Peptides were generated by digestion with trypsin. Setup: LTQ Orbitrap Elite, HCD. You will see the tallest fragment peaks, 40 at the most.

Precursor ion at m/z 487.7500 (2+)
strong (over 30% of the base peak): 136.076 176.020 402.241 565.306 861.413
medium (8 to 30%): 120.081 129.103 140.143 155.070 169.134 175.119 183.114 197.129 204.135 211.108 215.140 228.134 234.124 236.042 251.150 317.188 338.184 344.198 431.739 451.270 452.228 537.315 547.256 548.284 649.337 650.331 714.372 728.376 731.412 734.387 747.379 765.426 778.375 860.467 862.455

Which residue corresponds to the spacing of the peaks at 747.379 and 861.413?
It works out to 114.034, which fits asparagine (N) (residue mass 114.043).

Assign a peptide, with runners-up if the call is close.
INSIHLYD - 0.98

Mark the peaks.
imm(Y) (136.076); b5 (565.306); y7 (861.413); y4 (547.256); internal SIH (338.184); internal NSIH (452.228); internal SIHL (451.270); y6 (747.379); b2-NH3 (211.108); b2 (228.134); a5 (537.315); b5-NH3 (548.284)

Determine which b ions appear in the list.
b2 and b5.

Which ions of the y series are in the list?
y4, y6 and y7.

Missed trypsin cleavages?
No.

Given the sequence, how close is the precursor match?
Computed m/z 487.7507, giving -1.5 ppm error.